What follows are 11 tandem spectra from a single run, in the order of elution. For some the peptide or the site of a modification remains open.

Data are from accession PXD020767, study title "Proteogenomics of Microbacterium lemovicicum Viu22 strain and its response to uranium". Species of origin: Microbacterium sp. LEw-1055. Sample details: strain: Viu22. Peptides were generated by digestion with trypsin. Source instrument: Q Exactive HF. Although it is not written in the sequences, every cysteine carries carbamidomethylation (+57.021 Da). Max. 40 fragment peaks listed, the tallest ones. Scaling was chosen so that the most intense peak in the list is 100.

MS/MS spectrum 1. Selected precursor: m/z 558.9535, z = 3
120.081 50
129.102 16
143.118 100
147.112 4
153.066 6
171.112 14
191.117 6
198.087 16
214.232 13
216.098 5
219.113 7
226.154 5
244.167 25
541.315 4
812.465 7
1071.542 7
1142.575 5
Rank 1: GIGSAFAGSDGPSQAKPK
Confidence in the match: high
Monoisotopic mass: 1673.8373 Da; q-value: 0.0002
Marked peaks: 120.081 imm. F, 129.102 y1-H2O, 143.118 a2, 147.112 y1, 171.112 b2, 191.117 AF-CO internal, 198.087 SQ-H2O internal, 216.098 SQ internal, 219.113 AF internal, 226.154 y2-H2O, 244.167 y2, 812.465 y8, 1071.542 y11, 1142.575 y12

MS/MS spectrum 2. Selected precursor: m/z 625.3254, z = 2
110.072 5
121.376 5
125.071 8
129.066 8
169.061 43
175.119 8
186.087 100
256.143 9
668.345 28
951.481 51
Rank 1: GQIPWHENIR
Confidence in the match: high
Monoisotopic mass: 1248.6364 Da; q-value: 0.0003
Marked peaks: 110.072 imm. H, 169.061 b2-NH3, 175.119 y1, 186.087 b2, 668.345 y5, 951.481 y7

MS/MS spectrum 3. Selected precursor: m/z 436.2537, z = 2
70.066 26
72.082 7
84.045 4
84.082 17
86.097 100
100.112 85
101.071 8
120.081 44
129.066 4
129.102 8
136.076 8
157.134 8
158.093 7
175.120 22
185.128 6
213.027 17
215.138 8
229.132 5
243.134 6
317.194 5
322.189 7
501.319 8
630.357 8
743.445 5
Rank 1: GALEALAAR
Confidence in the match: very high
Monoisotopic mass: 870.4923 Da; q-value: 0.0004
Marked peaks: 84.045 imm. E-H2O, 86.097 imm. L/I, 101.071 a2, 129.066 b2, 157.134 AL-CO internal, 158.093 y1-NH3, 175.120 y1, 185.128 AL internal, 215.138 LE-CO internal, 229.132 y2-NH3, 243.134 LE internal, 317.194 y3, 501.319 y5, 630.357 y6, 743.445 y7

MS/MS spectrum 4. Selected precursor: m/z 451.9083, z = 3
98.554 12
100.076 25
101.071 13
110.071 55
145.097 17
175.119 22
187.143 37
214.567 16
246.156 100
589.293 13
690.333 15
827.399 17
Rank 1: ATLLQHTLDDAR
Confidence in the match: high
Monoisotopic mass: 1352.7048 Da; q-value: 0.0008
Marked peaks: 101.071 imm. Q, 110.071 imm. H, 145.097 a2, 175.119 y1, 246.156 y2, 589.293 y5, 827.399 y7

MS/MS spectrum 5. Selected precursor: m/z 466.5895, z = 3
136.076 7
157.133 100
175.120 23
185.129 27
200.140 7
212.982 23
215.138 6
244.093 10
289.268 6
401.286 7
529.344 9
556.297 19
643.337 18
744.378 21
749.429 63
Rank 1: LAIENITSPHFR
Confidence in the match: high
Monoisotopic mass: 1396.7463 Da; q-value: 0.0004
Marked peaks: 157.133 a2, 175.120 y1, 185.129 b2, 215.138 IT internal, 244.093 EN internal, 556.297 y4, 643.337 y5, 744.378 y6

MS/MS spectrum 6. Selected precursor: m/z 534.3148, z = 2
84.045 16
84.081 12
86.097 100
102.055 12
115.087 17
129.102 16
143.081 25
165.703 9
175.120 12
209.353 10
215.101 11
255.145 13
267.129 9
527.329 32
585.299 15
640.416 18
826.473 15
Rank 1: AAVDALAALPR
Confidence in the match: very high
Monoisotopic mass: 1066.6135 Da; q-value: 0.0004
Marked peaks: 86.097 imm. L/I, 115.087 a2, 143.081 b2, 175.120 y1, 215.101 VD internal, 255.145 y2-NH3, 527.329 y5, 640.416 y6, 826.473 y8

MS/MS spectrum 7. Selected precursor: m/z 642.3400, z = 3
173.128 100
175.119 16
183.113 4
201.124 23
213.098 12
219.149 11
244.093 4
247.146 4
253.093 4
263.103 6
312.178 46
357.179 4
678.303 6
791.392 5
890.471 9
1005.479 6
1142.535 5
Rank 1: TVLDAGLLHDVIGGHDHR
Confidence in the match: high
Monoisotopic mass: 1923.9915 Da; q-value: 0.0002
Marked peaks: 173.128 a2, 175.119 y1, 183.113 b2-H2O, 201.124 b2, 244.093 DAG internal, 253.093 HD internal, 312.178 y2, 357.179 LDAG internal, 678.303 y6, 791.392 y7, 890.471 y8, 1005.479 y9, 1142.535 y10

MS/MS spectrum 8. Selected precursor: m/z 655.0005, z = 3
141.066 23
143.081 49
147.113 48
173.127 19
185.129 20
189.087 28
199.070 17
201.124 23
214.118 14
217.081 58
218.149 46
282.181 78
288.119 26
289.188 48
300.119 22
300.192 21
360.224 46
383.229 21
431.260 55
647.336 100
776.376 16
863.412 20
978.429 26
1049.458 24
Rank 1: LSVLTSELAADSESEAAAAK
Confidence in the match: very high
Monoisotopic mass: 1961.9793 Da; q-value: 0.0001
Marked peaks: 143.081 AA internal, 147.113 y1, 173.127 a2, 185.129 LA internal, 189.087 TS internal, 199.070 SE-H2O internal, 201.124 b2, 214.118 AAA internal, 217.081 SE internal, 218.149 y2, 282.181 b3-H2O, 288.119 SEA internal, 289.188 y3, 300.192 b3, 360.224 y4, 431.260 y5, 647.336 y7, 776.376 y8, 863.412 y9, 978.429 y10, 1049.458 y11

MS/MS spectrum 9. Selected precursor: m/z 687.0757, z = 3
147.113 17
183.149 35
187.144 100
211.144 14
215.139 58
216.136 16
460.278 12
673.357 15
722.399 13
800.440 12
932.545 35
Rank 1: TLIKDLDISKPIYVEAIK
Confidence in the match: high
Monoisotopic mass: 2058.1976 Da; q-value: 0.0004
Marked peaks: 147.113 y1, 183.149 PI-CO internal, 187.144 a2, 211.144 PI internal, 215.139 b2, 216.136 SK internal, 460.278 y4, 673.357 PIYVEA internal, 932.545 y8

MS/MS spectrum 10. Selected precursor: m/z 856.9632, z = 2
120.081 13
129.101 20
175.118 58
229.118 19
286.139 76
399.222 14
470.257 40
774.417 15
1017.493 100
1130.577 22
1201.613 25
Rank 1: IDGILAIGGEGTLAAADR
Confidence in the match: moderate
Also possible: LDGILAIGGEGTLAAADR [very low]; IDGIIAIGGEGTLAAADR [very low]
These differ only by I and L, which have the same mass.
Marked peaks for the leading candidate: 175.118 y1, 229.118 b2, 286.139 b3, 399.222 b4, 1017.493 y11, 1130.577 y12, 1201.613 y13

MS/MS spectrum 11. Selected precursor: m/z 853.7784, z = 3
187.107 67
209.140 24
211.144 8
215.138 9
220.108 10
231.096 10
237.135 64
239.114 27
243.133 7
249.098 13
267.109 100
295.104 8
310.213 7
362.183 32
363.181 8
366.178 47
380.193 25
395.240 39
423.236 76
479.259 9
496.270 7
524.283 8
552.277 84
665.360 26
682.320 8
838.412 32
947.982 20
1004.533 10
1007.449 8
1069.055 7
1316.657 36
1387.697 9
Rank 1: SVVHELFTEIAPLVADREGGYTR
Confidence in the match: high
Monoisotopic mass: 2558.3129 Da; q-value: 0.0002
Marked peaks: 187.107 b2, 209.140 VH-CO internal, 211.144 PL internal, 215.138 EL-CO internal, 231.096 TE internal, 237.135 VH internal, 239.114 HE-CO internal, 243.133 EL internal, 249.098 HE-H2O internal, 267.109 HE internal, 310.213 PLV internal, 362.183 HEL-H2O internal, 366.178 VHE internal, 380.193 HEL internal, 395.240 a4, 423.236 b4, 479.259 VHEL internal, 524.283 a5, 552.277 b5, 665.360 b6, 682.320 y6, 838.412 y7, 947.982 y17²⁺, 1004.533 y18²⁺, 1007.449 y9-NH3, 1069.055 y19²⁺, 1316.657 y12-NH3, 1387.697 y13-NH3